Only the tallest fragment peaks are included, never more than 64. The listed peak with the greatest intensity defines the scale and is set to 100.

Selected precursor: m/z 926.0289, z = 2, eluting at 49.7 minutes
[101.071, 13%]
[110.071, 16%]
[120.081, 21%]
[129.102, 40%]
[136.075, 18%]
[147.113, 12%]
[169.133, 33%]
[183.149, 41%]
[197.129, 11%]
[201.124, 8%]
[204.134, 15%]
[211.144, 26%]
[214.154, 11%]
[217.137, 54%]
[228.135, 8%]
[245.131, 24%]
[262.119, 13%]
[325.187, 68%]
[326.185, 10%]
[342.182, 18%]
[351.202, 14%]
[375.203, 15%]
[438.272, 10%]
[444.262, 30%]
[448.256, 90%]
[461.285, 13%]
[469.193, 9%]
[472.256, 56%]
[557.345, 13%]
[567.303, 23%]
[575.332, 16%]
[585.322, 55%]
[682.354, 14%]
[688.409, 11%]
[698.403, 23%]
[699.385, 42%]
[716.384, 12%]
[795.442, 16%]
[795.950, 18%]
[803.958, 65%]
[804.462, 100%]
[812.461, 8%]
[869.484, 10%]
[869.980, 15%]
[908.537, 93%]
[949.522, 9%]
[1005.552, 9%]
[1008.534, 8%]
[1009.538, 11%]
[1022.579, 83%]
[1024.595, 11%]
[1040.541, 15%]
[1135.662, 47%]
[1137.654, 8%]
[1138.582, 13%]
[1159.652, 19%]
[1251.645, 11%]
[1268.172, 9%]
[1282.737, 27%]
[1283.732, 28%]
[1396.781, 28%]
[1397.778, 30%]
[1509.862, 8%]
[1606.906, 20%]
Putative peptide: IMPLNFINPILHPFGK (tentative, 45%) or LMPLNFINPILHPFGK (tentative, 45%)
The sequence fits with Ile and with Leu.
Precursor neutral mass: 1850.043 Da
Assignments (first sequence):
immonium H	110.07
immonium F	120.08
y1-H2O	129.10
y1	147.11
int(PL-CO)	183.15
y2	204.13
int(PL)	211.14
a2	217.14
int(LN)	228.14
b2	245.13
int(NF)	262.12
int(PLN)	325.19
b3	342.18
y3	351.20
int(LNF)	375.20
int(INPI)	438.27
y4	448.26
int(PILH)	461.29
int(PLNF)	472.26
y5	585.32
y6	698.40
int(PLNFIN)	699.39
b6	716.38
y14-NH3(2+)	795.44
y14-NH3(2+)+i	795.95
y14(2+)	803.96
y14(2+)+i	804.46
y15(2+)	869.48
y15(2+)+i	869.98
y8	908.54
y9-NH3	1005.55
y9	1022.58
b9	1040.54
y10	1135.66
y11	1282.74
y11+i	1283.73
y12	1396.78
y12+i	1397.78
y13	1509.86
y14	1606.91

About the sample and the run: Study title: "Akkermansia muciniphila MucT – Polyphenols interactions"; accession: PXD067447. Sample: Akkermansia muciniphila ATCC BAA-835. Experimental condition: strain: MucT (ATCC BAA-835); material: cells; medium: basal medium; treatment: vehicle control; time: 12 h. The digestion used trypsin. The peptide ions were fragmented by HCD; the mass spectrometer was Orbitrap Exploris 480.